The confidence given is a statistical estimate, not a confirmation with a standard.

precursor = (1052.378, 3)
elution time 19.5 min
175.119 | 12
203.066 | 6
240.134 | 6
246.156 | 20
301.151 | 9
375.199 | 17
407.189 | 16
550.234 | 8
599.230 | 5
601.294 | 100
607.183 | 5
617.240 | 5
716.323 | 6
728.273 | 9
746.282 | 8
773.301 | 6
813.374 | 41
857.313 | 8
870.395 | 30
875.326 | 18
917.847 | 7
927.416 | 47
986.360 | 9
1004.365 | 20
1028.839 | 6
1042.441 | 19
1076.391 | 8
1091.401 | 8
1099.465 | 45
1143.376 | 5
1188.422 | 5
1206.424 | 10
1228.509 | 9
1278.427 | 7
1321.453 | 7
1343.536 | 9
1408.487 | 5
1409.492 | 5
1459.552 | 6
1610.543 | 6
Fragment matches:
m/z 601.294: y5+
m/z 927.416: y9+
m/z 1099.465: y11+
m/z 813.374: y7+
m/z 870.395: y8+
m/z 1004.365: b8+
m/z 246.156: y2+
m/z 1042.441: y10+
m/z 875.326: b7+
m/z 375.199: y3+
m/z 407.189: y7++
m/z 175.119: y1+
m/z 1206.424: b10+
m/z 986.360: b8-H2O+
m/z 728.273: b6-H2O+
m/z 1343.536: y13+
m/z 301.151: y5++
m/z 1228.509: y12+
m/z 746.282: b6+
m/z 1076.391: y21++
m/z 857.313: b7-H2O+
m/z 550.234: y11++
m/z 1091.401: b9+
m/z 1321.453: b11+
m/z 917.847: y18++
m/z 1610.543: b14+
m/z 203.066: internal SD
m/z 716.323: y6+
m/z 773.301: y15++
m/z 240.134: b2-H2O+
m/z 1028.839: b18++
m/z 1409.492: b12+ M+1
m/z 617.240: b5+
m/z 1188.422: b10-H2O+
m/z 1408.487: b12+
m/z 599.230: b5-H2O+
m/z 1143.376: b21++
Top hit: EKDDEEEESDDSSDSDDEGDGGPDPEEAR [secure]
Modified residues: none
Chemical formula: C119H175N33O68
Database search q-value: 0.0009
Taxon: Pseudomonas aeruginosa
Neutral mass: 3154.112 Da
Order taken from the database: E1-E5, S13-D14, S15-D16, P25-E26

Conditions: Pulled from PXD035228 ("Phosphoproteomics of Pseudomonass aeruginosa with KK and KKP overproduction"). Sample organism: Pseudomonas aeruginosa PAO1. The sample: strain: PAO1; genotype: overexpression of pfkA-pfkB-pfpC (KKP) from pHERD20T; treatment: L-arabinose induction; medium: LB with ampicillin. Proteolysis was carried out with trypsin. These are HCD spectra acquired on Q Exactive HF.